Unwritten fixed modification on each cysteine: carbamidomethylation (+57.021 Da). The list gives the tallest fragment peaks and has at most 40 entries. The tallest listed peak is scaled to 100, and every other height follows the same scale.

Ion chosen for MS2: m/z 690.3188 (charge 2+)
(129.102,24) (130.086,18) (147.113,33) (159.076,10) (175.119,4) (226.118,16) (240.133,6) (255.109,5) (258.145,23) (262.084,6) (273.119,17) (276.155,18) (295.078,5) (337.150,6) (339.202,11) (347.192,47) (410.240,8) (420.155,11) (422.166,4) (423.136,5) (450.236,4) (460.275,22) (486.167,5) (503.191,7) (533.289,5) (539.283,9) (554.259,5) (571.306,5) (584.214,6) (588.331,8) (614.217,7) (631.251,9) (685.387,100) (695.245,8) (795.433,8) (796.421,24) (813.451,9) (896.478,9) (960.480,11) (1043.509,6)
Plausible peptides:
- TGNM(+15.99)M(+15.99)QPQLAEK	confident
Modified residues: oxidation on M4 and oxidation on M5
Molecular formula: C55H94N16O21S2
Explained intensity: 90%
Cleavages seen: 10 of 11
Measured neutral mass: 1378.623 Da
Annotated peaks:
| m/z | ion |
|---|---|
| 129.102 | y1-18 |
| 130.086 | y1-17 |
| 147.113 | y1 |
| 159.076 | b2 |
| 226.118 | int QP |
| 255.109 | b3-18 |
| 258.145 | y2-18 |
| 262.084 | int NM(+15.99) |
| 273.119 | b3 |
| 276.155 | y2 |
| 295.078 | int M(+15.99)M(+15.99) |
| 339.202 | int PQL |
| 347.192 | y3 |
| 410.240 | int PQLA |
| 420.155 | b4 |
| 423.136 | int M(+15.99)M(+15.99)Q |
| 460.275 | y4 |
| 503.191 | b5-64 |
| 539.283 | int PQLAE |
| 554.259 | y9(2+) |
| 571.306 | y5-17 |
| 588.331 | y5 |
| 631.251 | b6-64 |
| 685.387 | y6 |
| 695.245 | b6 |
| 795.433 | y7-18 |
| 796.421 | y7-17 |
| 813.451 | y7 |
| 896.478 | y8-64 |
| 960.480 | y8 |

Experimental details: The sample was digested using trypsin. Acquisition: HCD on Q Exactive.